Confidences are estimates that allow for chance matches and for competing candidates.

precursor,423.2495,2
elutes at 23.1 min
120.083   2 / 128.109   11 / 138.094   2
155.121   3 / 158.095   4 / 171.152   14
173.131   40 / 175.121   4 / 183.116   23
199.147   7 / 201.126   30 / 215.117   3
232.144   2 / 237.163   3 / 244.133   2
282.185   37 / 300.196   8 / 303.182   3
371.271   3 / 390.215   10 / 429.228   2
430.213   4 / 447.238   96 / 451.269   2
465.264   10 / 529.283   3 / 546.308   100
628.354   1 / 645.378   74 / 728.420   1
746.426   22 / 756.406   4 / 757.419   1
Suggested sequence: VTVVGSAGR (high)
Mods: none; Elemental formula: C35H64N12O12; Theoretical neutral mass: 844.4767 Da; Mass error: +9.2 ppm; Protein match: Glucose-fructose oxidoreductase domain-containing protein 1 (GFOD1, Q9NXC2); Residues: 249-257; Protein's organism: Homo sapiens; Neutral mass: 844.484 Da; Stretches of unproven order: none
Assignments: 546.308 [y6], 447.238 [y5], 645.378 [y7], 173.131 [a2], 282.185 [b3-H2O], 201.126 [b2], 183.116 [b2-H2O], 746.426 [y8], 171.152 [int VV-CO], 390.215 [y4], 300.196 [b3], 199.147 [int VV], 175.121 [y1], 158.095 [y1-NH3], 430.213 [y5-NH3], 215.117 [y2-NH3], 303.182 [y3], 529.283 [y6-NH3], 244.133 [int VGS], 429.228 [y5-H2O], 232.144 [y2], 728.420 [y8-H2O], 628.354 [y7-NH3]

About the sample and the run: The origin of the sample is Homo sapiens. The fragmentation method was HCD.